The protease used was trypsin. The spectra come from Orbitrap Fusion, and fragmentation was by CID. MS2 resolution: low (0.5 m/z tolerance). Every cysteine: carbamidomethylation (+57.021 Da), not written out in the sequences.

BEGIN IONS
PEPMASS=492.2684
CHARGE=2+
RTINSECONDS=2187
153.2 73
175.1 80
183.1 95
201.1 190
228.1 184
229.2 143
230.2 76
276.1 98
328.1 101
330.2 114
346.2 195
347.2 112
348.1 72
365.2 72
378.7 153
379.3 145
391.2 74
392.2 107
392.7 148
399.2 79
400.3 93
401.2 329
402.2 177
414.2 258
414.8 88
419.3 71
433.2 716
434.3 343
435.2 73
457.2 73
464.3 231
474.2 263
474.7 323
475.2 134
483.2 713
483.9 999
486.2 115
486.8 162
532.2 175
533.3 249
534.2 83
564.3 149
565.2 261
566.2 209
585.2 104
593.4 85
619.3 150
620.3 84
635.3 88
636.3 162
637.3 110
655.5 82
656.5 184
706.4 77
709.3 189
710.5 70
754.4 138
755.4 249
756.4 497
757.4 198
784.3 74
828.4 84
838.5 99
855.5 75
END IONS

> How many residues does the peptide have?
The peptide has 9 residues.

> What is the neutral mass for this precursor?
Neutral mass: 982.522 Da; formula: (m/z − 1.00728) × 2.

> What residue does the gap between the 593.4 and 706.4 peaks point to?
Spacing 113.0 -> leucine or isoleucine (L/I), residue mass 113.1.

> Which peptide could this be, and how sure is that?
1. GVAHVELMK, probability 99%

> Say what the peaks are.
- 228.1: b3
- 365.2: b4
- 378.7: y6^2
- 391.2: y3
- 419.3: b8^2
- 464.3: b5
- 483.2: parent-H2O^2
- 593.4: b6
- 619.3: y5
- 706.4: b7
- 756.4: y6
- 757.4: y6+i

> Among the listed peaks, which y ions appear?
y3, y5 and y6.